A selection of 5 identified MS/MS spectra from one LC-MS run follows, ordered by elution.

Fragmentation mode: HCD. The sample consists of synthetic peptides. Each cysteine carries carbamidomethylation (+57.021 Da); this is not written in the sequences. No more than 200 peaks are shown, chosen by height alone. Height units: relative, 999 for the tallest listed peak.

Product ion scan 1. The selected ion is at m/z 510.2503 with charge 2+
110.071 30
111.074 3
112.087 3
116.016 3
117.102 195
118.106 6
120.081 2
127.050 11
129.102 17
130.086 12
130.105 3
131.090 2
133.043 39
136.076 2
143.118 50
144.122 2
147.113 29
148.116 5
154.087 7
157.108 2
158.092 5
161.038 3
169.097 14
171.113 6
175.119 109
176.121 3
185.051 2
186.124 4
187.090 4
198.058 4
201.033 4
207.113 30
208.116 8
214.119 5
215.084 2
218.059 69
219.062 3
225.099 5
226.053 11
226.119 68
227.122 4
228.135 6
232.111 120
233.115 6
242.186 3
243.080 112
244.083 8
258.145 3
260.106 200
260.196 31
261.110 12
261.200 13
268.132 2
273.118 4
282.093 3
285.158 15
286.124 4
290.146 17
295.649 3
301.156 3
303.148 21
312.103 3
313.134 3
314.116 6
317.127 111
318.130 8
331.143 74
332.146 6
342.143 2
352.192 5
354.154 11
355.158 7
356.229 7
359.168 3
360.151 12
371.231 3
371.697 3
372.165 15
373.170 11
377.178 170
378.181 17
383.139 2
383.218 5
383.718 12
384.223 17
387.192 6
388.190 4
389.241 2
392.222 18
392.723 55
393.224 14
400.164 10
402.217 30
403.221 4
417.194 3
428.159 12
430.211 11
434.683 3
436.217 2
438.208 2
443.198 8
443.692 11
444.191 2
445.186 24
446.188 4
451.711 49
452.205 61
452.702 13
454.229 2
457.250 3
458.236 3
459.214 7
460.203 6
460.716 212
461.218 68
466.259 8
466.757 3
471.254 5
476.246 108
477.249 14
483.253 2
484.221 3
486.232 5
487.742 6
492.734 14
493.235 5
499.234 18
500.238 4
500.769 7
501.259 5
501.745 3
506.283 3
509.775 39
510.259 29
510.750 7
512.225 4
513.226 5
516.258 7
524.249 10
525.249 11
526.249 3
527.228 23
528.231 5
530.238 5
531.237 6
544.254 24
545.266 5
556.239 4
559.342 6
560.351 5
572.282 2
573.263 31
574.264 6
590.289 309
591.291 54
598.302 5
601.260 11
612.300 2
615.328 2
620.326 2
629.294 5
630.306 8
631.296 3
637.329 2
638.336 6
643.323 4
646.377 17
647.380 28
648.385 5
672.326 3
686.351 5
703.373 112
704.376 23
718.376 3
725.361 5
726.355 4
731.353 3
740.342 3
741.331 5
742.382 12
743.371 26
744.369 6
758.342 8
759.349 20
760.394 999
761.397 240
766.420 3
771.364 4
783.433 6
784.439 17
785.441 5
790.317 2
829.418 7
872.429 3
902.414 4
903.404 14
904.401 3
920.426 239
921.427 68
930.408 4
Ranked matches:
- VCGLNVSDR, probability 0.99
Interpreted peaks: 175.119 y1; 290.146 y2; 377.178 y3; 476.246 y4; 590.289 y5; 295.649 y5^2; 703.373 y6; 352.192 y6^2; 760.394 y7; 920.426 y8; 460.716 y8^2; 260.106 b2; 317.127 b3; 430.211 b4; 544.254 b5; 643.323 b6; 157.108 y1-18; 158.092 y1-17; 273.118 y2-17; 359.168 y3-18; 360.151 y3-17; 458.236 y4-18; 572.282 y5-18; 573.263 y5-17; 686.351 y6-17; 742.382 y7-18; 743.371 y7-17; 371.697 y7-18^2; 902.414 y8-18; 903.404 y8-17; 451.711 y8-18^2; 452.205 y8-17^2; 527.228 b5-17; 232.111 a2; 402.217 a4; 516.258 a5; 615.328 a6; 143.118 GL-28 internal; 171.113 GL internal; 186.124 NV-28 internal; 214.119 NV internal; 218.059 CG internal; 228.135 LN internal; 285.158 GLN internal; 331.143 CGL internal; 384.223 GLNV internal; 445.186 CGLN internal; 112.087 immonium R-17; 133.043 immonium C(cam); 144.122 GL-28 internal M+1; 176.121 y1 M+1; 219.062 CG internal M+1; 233.115 a2 M+1; 261.110 b2 M+1; 318.130 b3 M+1; 332.146 CGL internal M+1; 378.181 y3 M+1; 403.221 a4 M+1; 446.188 CGLN internal M+1; 452.702 y8-17^2 M+1; 461.218 y8^2 M+1; 477.249 y4 M+1; 528.231 b5-17 M+1; 574.264 y5-17 M+1; 591.291 y5 M+1; 704.376 y6 M+1; 744.369 y7-17 M+1; 761.397 y7 M+1; 904.401 y8-17 M+1; 921.427 y8 M+1
Probable second peptide in the scan: SFHSAVEIK, 2+, precursor 509.27. Ions: 147.113 y1; 260.196 y2; 372.165 b3; 389.241 y3; 530.238 b5; 559.342 y5; 646.377 y6; 758.342 b7; 783.433 y7

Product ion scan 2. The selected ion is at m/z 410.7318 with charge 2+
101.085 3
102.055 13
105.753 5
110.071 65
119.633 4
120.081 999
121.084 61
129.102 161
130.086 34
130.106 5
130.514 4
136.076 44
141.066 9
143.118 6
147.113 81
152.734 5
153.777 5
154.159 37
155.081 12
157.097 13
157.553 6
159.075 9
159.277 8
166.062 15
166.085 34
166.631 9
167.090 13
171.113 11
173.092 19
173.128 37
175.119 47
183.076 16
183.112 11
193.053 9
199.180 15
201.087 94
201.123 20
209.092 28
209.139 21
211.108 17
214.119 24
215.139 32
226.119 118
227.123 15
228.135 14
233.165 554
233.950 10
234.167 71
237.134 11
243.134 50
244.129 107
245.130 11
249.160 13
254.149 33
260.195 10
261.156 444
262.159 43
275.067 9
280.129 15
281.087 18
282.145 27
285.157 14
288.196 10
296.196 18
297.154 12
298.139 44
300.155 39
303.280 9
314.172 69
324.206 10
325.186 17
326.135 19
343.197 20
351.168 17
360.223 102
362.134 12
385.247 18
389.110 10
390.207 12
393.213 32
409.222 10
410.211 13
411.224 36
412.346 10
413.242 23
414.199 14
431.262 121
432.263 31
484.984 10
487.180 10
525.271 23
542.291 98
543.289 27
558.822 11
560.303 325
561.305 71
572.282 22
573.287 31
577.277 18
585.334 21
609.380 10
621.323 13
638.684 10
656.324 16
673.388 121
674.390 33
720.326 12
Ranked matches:
- FLEAVNK, probability 0.99
Interpreted peaks: 147.113 y1; 360.223 y3; 431.262 y4; 673.388 y6; 261.156 b2; 390.207 b3; 560.303 b5; 129.102 y1-18; 130.086 y1-17; 244.129 y2-17; 343.197 y3-17; 542.291 b5-18; 233.165 a2; 143.118 AV-28 internal; 171.113 AV internal; 173.092 EA-28 internal; 183.076 EA-18 internal; 201.087 EA internal; 214.119 VN internal; 215.139 LE-28 internal; 243.134 LE internal; 282.145 EAV-18 internal; 285.157 AVN internal; 300.155 EAV internal; 314.172 LEA internal; 413.242 LEAV internal; 414.199 EAVN internal; 102.055 immonium E; 120.081 immonium F; 121.084 immonium F M+1; 130.106 y1-18 M+1; 234.167 a2 M+1; 245.130 y2-17 M+1; 262.159 b2 M+1; 432.263 y4 M+1; 561.305 b5 M+1; 674.390 y6 M+1

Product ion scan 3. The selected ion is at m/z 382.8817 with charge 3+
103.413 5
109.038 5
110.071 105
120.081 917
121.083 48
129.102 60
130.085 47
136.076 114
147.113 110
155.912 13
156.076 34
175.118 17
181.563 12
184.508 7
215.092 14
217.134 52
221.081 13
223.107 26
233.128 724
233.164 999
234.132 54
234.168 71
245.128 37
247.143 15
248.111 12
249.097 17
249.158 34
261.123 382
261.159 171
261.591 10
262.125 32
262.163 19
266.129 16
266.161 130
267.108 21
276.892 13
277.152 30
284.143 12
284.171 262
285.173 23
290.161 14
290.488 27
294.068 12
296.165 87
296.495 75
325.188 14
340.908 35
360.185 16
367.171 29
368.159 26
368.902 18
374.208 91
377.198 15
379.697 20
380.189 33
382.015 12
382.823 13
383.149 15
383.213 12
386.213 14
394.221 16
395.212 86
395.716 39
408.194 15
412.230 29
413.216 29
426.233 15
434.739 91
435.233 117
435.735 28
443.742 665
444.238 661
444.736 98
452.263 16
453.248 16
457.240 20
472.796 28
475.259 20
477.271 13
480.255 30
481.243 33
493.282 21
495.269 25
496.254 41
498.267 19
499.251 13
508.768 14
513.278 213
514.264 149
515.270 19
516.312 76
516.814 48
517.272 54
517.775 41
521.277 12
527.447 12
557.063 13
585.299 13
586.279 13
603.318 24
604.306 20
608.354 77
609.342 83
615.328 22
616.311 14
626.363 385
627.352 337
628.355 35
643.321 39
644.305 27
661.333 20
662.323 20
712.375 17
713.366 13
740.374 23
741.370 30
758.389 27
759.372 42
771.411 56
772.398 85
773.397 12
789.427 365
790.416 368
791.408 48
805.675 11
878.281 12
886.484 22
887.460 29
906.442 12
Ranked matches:
- LFPYLTQHK, probability 0.99
Interpreted peaks: 147.113 y1; 284.171 y2; 412.230 y3; 513.278 y4; 626.363 y5; 789.427 y6; 395.212 y6^2; 886.484 y7; 443.742 y7^2; 296.165 y7^3; 517.272 y8^2; 261.159 b2; 521.277 b4; 129.102 y1-18; 130.085 y1-17; 266.161 y2-18; 394.221 y3-18; 495.269 y4-18; 496.254 y4-17; 608.354 y5-18; 609.342 y5-17; 771.411 y6-18; 772.398 y6-17; 386.213 y6-18^2; 434.739 y7-18^2; 435.233 y7-17^2; 508.768 y8-17^2; 233.164 a2; 493.282 a4; 217.134 FP-28 internal; 233.128 PY-28 internal; 245.128 FP internal; 249.158 YL-28 internal; 261.123 PY internal; 277.152 YL internal; 367.171 TQH internal; 374.208 PYL internal; 408.194 FPY internal; 480.255 LTQH internal; 740.374 PYLTQH internal; 110.071 immonium H; 120.081 immonium F; 136.076 immonium Y; 121.083 immonium F M+1; 234.132 PY-28 internal M+1; 234.168 a2 M+1; 262.125 PY internal M+1; 262.163 b2 M+1; 285.173 y2 M+1; 395.716 y6^2 M+1; 435.735 y7-17^2 M+1; 517.775 y8^2 M+1; 773.397 y6-17 M+1

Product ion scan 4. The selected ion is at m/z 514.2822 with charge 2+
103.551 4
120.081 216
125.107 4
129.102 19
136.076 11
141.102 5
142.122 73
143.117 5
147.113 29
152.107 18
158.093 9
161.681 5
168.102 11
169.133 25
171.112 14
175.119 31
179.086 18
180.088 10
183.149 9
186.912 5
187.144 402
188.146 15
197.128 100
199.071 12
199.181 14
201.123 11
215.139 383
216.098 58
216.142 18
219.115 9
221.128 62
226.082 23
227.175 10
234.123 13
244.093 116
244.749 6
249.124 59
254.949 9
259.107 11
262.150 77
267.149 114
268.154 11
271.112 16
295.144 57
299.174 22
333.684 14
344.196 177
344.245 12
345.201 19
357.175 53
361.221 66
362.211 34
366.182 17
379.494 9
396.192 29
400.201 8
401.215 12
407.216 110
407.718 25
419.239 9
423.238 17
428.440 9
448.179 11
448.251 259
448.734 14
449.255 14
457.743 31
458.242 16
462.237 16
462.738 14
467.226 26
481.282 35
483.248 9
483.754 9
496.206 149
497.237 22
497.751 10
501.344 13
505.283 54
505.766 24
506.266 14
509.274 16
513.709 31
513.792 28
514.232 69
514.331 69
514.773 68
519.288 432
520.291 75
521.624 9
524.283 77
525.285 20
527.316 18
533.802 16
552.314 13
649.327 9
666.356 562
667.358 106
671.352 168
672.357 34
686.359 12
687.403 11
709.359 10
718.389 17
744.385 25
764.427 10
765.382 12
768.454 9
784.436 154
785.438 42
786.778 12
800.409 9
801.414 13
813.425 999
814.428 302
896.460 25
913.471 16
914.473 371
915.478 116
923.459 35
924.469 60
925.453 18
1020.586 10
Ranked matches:
- ITFFASVSR, probability 0.99
Interpreted peaks: 175.119 y1; 262.150 y2; 361.221 y3; 448.251 y4; 519.288 y5; 666.356 y6; 333.684 y6^2; 813.425 y7; 407.216 y7^2; 914.473 y8; 457.743 y8^2; 215.139 b2; 362.211 b3; 509.274 b4; 158.093 y1-17; 896.460 y8-18; 448.734 y8-18^2; 197.128 b2-18; 344.196 b3-18; 187.144 a2; 481.282 a4; 505.766 prec-17^2; 221.128 TF-28 internal; 249.124 TF internal; 267.149 FF-28 internal; 295.144 FF internal; 366.182 FFA internal; 396.192 TFF internal; 467.226 TFFA internal; 120.081 immonium F; 188.146 a2 M+1; 216.142 b2 M+1; 268.154 FF-28 internal M+1; 345.201 b3-18 M+1; 407.718 y7^2 M+1; 449.255 y4 M+1; 458.242 y8^2 M+1; 506.266 prec-17^2 M+1; 520.291 y5 M+1; 667.358 y6 M+1; 814.428 y7 M+1; 915.478 y8 M+1

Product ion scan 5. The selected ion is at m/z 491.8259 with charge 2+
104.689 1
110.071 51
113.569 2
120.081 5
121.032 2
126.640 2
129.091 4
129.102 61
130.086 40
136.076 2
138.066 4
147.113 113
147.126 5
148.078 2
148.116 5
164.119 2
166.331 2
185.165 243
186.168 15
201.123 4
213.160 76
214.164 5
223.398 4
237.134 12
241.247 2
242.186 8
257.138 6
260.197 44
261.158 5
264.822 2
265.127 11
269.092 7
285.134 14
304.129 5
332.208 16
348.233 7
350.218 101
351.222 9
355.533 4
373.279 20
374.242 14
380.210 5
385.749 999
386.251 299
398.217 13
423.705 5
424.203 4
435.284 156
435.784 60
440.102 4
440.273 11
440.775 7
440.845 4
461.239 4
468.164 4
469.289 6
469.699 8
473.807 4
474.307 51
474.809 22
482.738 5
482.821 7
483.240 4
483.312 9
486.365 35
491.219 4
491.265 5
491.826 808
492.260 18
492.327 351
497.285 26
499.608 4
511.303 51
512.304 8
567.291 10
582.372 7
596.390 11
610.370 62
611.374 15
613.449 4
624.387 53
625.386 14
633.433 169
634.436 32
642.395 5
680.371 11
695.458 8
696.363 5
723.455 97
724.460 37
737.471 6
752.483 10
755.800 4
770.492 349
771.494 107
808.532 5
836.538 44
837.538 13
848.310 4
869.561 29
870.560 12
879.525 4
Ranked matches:
- LVHFLLLK, probability 0.99
Interpreted peaks: 147.113 y1; 260.197 y2; 373.279 y3; 486.365 y4; 633.433 y5; 770.492 y6; 385.749 y6^2; 869.561 y7; 435.284 y7^2; 213.160 b2; 350.218 b3; 497.285 b4; 610.370 b5; 723.455 b6; 836.538 b7; 129.102 y1-18; 130.086 y1-17; 242.186 y2-18; 332.208 b3-18; 185.165 a2; 469.289 a4; 582.372 a5; 695.458 a6; 482.821 prec-18^2; 483.312 prec-17^2; 491.826 prec^2; 237.134 VH internal; 257.138 HF-28 internal; 261.158 FL internal; 285.134 HF internal; 374.242 FLL internal; 398.217 HFL internal; 511.303 HFLL internal; 110.071 immonium H; 120.081 immonium F; 148.116 y1 M+1; 186.168 a2 M+1; 214.164 b2 M+1; 351.222 b3 M+1; 386.251 y6^2 M+1; 435.784 y7^2 M+1; 492.327 prec^2 M+1; 512.304 HFLL internal M+1; 611.374 b5 M+1; 634.436 y5 M+1; 724.460 b6 M+1; 771.494 y6 M+1; 837.538 b7 M+1; 870.560 y7 M+1